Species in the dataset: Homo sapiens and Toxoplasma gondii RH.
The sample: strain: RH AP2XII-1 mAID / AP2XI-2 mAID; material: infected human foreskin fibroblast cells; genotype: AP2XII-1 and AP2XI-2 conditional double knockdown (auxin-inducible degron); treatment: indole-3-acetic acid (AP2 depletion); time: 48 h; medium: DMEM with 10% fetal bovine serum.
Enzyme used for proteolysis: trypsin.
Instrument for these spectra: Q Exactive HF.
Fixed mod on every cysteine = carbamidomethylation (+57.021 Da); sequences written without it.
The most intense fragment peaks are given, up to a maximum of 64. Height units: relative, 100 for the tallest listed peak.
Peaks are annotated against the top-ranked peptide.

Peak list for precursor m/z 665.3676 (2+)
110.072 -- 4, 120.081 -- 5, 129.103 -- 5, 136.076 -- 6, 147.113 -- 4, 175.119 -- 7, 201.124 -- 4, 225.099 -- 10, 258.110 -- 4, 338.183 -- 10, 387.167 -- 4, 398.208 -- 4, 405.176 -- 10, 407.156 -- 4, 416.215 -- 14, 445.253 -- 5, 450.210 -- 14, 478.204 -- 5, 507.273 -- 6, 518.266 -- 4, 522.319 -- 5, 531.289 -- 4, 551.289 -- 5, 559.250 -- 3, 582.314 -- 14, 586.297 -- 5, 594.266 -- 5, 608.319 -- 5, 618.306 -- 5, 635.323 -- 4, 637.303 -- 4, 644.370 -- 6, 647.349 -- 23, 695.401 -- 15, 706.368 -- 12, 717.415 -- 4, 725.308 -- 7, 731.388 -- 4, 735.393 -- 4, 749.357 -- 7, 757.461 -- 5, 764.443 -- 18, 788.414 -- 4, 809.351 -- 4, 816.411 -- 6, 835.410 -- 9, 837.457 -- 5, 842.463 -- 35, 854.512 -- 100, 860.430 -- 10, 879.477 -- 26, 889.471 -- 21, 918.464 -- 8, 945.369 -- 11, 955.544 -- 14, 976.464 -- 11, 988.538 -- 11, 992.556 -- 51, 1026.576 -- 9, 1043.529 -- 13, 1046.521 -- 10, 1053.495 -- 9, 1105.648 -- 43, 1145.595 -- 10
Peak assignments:
175.119	y1
522.319	y4
764.443	y6
879.477	y7
992.556	y8
1105.648	y9
225.099	b2
338.183	b3
110.072	immonium H
Peptide: SHILDIEHLPR - 99%
Theoretical neutral mass: 1328.7201 Da
Measured neutral mass: 1328.721 Da
Order not fixed by the main ion series: S1-H2, I6-E7, H8-P10